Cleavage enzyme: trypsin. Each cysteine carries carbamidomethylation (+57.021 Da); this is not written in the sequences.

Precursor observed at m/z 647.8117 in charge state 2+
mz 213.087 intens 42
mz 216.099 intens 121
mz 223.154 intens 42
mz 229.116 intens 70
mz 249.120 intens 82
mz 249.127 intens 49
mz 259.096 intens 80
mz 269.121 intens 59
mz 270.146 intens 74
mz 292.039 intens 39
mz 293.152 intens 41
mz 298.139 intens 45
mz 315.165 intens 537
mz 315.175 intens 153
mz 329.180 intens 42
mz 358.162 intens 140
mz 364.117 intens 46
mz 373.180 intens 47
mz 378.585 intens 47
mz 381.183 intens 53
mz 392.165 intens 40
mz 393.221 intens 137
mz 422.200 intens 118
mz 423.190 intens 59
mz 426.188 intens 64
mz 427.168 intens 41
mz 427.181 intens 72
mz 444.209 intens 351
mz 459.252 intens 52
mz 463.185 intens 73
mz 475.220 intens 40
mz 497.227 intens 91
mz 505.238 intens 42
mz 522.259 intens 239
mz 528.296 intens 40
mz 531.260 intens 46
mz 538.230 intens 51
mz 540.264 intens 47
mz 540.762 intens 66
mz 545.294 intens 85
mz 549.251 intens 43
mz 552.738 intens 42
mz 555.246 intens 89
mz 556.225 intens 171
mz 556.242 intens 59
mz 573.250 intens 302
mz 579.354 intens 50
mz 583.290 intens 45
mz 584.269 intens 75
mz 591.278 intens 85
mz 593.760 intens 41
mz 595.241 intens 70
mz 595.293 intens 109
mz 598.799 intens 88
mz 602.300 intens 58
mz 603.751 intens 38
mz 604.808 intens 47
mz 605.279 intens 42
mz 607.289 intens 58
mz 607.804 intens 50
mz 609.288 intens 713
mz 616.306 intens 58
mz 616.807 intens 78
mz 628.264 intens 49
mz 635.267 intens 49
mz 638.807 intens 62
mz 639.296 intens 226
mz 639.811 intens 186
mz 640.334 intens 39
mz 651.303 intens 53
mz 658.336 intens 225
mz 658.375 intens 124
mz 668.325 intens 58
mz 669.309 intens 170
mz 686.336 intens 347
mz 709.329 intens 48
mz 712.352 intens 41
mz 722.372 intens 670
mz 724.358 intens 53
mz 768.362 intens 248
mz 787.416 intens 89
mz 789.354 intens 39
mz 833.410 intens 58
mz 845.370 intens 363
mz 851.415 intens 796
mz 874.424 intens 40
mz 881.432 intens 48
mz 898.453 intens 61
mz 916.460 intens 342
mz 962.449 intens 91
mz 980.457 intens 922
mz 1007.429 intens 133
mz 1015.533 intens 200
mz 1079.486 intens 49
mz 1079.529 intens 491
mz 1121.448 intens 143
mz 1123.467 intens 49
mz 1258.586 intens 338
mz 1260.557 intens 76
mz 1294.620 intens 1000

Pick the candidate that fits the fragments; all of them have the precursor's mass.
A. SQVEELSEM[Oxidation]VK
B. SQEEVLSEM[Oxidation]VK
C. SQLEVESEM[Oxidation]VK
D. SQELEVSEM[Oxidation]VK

Final answer: A, SQVEELSEM[Oxidation]VK. Totals of matched b and y ions: 13 for A, 9 for B, 8 for C and 7 for D.

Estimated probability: 99%
Ion assignments: {"y3": 393.221, "y4": 522.259, "y5": 609.288, "y6": 722.372, "y7": 851.415, "y8": 980.457, "y9": 1079.529, "y9++": 540.264, "b2": 216.099, "b3": 315.165, "b4": 444.209, "b5": 573.250, "b6": 686.336, "y4-NH3": 505.238, "y5-CH4SO": 545.294, "y5-H2O": 591.278, "y6-CH4SO": 658.375, "y7-CH4SO": 787.416, "y7-H2O": 833.410, "y8-CH4SO": 916.460, "y8-H2O": 962.449, "y9-CH4SO": 1015.533, "y9-H2O++": 531.260, "y10-H2O++": 595.293, "b3-NH3": 298.139, "b4-NH3": 427.181, "b5-H2O": 555.246, "b5-NH3": 556.225, "b6-H2O": 668.325, "b6-NH3": 669.309, "a6": 658.336, "p-H2O++": 638.807, "p-NH3++": 639.296, "p": 1294.620, "int VE": 229.116, "int VEE": 358.162, "int SEM[Oxidation]": 364.117, "int SEM[Oxidation]V": 463.185}